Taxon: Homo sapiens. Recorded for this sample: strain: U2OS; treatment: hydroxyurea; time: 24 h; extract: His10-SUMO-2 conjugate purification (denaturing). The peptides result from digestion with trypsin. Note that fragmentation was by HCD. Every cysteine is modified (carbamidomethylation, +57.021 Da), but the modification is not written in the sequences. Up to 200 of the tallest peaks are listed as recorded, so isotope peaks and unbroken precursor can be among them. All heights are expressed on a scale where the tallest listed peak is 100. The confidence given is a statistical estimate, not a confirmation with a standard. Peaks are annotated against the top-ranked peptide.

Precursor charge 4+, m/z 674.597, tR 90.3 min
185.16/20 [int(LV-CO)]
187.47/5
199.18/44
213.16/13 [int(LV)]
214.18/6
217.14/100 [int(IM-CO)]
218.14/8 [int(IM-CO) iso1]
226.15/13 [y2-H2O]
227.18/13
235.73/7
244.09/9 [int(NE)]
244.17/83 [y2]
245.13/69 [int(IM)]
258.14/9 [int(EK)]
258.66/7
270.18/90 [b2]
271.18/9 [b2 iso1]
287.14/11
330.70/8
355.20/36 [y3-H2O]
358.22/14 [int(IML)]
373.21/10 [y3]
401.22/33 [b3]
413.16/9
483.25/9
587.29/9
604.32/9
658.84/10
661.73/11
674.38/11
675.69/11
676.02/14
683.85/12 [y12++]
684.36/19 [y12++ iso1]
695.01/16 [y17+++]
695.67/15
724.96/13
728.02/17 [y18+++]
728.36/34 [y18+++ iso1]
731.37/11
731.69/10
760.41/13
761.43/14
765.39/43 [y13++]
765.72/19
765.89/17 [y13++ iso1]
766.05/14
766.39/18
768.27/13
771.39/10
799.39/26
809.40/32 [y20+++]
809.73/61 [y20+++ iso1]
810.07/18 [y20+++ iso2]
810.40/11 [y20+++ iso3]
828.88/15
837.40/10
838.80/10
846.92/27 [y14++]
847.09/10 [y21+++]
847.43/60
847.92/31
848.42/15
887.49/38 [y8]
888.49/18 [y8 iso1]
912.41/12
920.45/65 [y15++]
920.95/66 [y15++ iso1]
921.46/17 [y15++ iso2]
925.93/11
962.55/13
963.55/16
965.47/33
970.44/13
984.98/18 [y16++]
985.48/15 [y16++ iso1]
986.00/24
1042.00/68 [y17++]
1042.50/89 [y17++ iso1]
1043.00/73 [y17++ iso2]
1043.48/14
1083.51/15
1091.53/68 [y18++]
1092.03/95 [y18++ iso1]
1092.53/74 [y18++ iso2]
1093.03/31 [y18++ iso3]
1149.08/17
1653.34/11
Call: [Carbamyl]-LIMLVNEFYYGRHEGVTEKEPK
Reliability: 0.99
Modified residues: carbamylation on the N-terminus; Formula: C122H187N31O36S; Calculated monoisotopic mass: 2694.3476 Da; Bonds covered: 13 of 21; Protein match: Zinc finger protein 280C (ZNF280C, Q8ND82); Position in protein: 290-311; Taxon: Homo sapiens; Measured neutral mass: 2694.359 Da; Residues whose order the peaks leave open: G11-E14, G15-K19, P21-K22